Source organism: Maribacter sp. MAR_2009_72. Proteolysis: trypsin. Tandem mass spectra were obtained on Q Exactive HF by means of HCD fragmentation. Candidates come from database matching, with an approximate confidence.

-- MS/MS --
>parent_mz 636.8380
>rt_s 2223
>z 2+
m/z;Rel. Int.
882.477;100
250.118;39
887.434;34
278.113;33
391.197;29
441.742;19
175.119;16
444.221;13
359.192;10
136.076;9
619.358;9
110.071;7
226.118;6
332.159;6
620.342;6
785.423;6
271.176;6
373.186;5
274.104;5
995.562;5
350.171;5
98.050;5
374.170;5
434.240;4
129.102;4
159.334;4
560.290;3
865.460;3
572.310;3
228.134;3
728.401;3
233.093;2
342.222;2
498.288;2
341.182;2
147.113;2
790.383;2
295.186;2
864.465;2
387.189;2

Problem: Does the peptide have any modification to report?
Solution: No, none to report.

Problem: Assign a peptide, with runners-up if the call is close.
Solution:
1. NYIPGGVNSPVR [0.99]

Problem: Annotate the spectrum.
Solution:
mz,ion
136.076,Y immonium
175.119,y1
250.118,a2
278.113,b2
373.186,b3-H2O
374.170,b3-NH3
391.197,b3
441.742,y9²⁺
498.288,y10²⁺
572.310,y5
728.401,y7
785.423,y8
864.465,y9-H2O
882.477,y9
995.562,y10